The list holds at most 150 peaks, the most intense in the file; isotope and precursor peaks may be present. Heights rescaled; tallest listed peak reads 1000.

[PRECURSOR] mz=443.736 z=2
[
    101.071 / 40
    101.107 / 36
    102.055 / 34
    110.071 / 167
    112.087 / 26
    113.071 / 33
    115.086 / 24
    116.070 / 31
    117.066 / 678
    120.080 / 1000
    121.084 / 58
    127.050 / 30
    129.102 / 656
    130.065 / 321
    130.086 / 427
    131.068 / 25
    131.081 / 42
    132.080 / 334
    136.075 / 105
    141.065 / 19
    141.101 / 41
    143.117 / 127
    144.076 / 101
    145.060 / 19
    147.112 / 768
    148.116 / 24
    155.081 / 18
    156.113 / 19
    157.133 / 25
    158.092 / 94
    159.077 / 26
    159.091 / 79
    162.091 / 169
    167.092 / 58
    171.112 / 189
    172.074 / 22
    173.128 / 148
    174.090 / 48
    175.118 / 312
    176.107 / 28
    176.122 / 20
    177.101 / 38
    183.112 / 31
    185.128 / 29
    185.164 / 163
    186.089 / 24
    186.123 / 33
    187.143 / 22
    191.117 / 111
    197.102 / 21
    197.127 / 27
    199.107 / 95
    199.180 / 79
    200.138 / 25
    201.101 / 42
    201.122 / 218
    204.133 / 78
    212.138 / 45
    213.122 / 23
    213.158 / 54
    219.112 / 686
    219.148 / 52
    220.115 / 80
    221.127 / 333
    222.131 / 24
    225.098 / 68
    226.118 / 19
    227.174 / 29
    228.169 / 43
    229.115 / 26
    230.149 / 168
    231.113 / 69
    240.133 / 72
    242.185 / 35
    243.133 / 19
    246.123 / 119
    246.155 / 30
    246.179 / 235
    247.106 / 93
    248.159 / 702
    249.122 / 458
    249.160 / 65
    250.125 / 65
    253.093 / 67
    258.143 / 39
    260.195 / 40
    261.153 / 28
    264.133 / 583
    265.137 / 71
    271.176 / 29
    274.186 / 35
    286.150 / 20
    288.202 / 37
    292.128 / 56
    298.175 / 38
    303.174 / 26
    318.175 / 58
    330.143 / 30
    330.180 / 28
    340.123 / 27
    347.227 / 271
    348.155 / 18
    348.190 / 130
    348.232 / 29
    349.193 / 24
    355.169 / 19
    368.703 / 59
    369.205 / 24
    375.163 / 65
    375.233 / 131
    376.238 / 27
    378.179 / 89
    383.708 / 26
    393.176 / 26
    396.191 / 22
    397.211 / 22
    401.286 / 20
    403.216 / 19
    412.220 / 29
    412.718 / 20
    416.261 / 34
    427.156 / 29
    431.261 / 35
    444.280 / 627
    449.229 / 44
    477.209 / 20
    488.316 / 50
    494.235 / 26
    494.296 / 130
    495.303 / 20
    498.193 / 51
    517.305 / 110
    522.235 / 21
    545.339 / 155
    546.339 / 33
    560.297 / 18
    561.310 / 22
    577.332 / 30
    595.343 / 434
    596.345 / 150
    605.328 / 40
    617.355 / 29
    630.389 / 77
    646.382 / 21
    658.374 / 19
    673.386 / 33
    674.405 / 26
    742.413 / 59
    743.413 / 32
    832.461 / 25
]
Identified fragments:
120.080	imm F
147.112	y1
248.159	y2
117.066	a1
129.102	y1-H2O
264.133	a2
595.343	y5
130.086	y1-NH3
347.227	y3
230.149	y2-H2O
596.345	y5 isotope
494.296	y4
348.190	internal TFV
378.179	internal FTF-H2O
265.137	a2 isotope
375.163	b3-H2O
249.160	y2 isotope
742.413	y6
121.084	imm F isotope
292.128	b2
298.175	y5^2+
101.107	imm K
743.413	y6 isotope
577.332	y5-H2O
348.232	y3 isotope
330.180	internal TFV-H2O
393.176	b3
148.116	y1 isotope
349.193	internal TFV isotope
396.191	internal FTF
522.235	b4-H2O
495.303	y4 isotope
145.060	b1
Possible sequences:
1) [+57.0215]-SFTFVTK: 85%
Formula: C42H63N9O12; Theoretical neutral mass: 885.4596 Da; Intensity explained: 44%; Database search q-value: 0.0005

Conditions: enzyme=trypsin. The measurements used Q Exactive HF as the mass spectrometer and HCD for fragmentation.